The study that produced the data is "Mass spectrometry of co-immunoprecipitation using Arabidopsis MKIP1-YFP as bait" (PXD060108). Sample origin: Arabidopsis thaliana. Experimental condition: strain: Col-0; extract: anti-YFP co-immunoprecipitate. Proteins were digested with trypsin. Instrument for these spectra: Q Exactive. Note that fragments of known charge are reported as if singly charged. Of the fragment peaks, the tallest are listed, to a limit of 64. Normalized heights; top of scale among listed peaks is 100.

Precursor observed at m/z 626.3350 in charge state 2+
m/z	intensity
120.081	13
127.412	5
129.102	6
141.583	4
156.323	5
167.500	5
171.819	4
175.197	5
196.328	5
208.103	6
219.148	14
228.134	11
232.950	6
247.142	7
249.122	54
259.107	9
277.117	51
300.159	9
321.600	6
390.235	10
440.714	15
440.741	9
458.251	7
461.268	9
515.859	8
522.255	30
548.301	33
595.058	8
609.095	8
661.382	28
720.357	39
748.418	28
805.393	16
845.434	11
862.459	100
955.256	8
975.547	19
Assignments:
390.235 → y4
461.268 → y5
548.301 → y6
661.382 → y7
748.418 → y8
862.459 → y9
975.547 → y10
277.117 → b2
129.102 → y1-H2O
845.434 → y9-NH3
259.107 → b2-H2O
249.122 → a2
228.134 → int. IN
120.081 → imm F
Likeliest peptide: EFINSISAVGSK
Chance of being right: 0.99
Other contenders: none close
Mods: none
Mass error: +3.8 ppm
Intensity explained: 63%
Neutral mass: 1250.655 Da